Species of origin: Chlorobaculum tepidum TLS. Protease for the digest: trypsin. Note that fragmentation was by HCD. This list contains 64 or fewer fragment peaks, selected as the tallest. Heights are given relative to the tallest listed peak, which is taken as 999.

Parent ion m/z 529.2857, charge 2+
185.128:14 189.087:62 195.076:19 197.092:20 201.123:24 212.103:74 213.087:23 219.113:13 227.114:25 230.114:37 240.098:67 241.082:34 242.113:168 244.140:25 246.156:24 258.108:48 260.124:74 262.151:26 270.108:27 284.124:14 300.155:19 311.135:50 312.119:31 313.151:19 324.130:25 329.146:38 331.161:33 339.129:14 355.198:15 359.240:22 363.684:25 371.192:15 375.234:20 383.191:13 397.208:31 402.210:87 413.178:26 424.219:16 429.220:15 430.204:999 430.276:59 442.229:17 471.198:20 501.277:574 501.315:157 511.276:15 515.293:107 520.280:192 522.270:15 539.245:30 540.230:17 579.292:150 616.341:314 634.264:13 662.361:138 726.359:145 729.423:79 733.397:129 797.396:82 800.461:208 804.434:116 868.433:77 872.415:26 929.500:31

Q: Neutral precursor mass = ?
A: Subtract 1.00728 from the m/z and multiply the result by 2: 1056.557 Da.

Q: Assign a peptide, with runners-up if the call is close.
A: QEAIDAAIAR
Estimated confidence: very strong

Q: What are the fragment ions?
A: y6 616.341, y8 800.461, precursor-H2O^2+ 520.280, y5 501.315, y7 729.423, b2-H2O 240.098, y4 430.276, b3-H2O 311.135, b2 258.108, b3 329.146, a2 230.114, b2-NH3 241.082, b3-NH3 312.119, y9 929.500, b5-H2O 539.245, y2 246.156, y3 359.240, internal AID 300.155, b4 442.229, b5-NH3 540.230, b4-H2O 424.219, internal AIDA 371.192
Further peaks fit a co-eluting peptide: STAAFGM[Oxidation]LSR [z=2] - b2 189.087, b3 260.124, y2 262.151, b4 331.161, y3 375.234, y4 522.270, y5 579.292, y6 726.359, y7 797.396, y8 868.433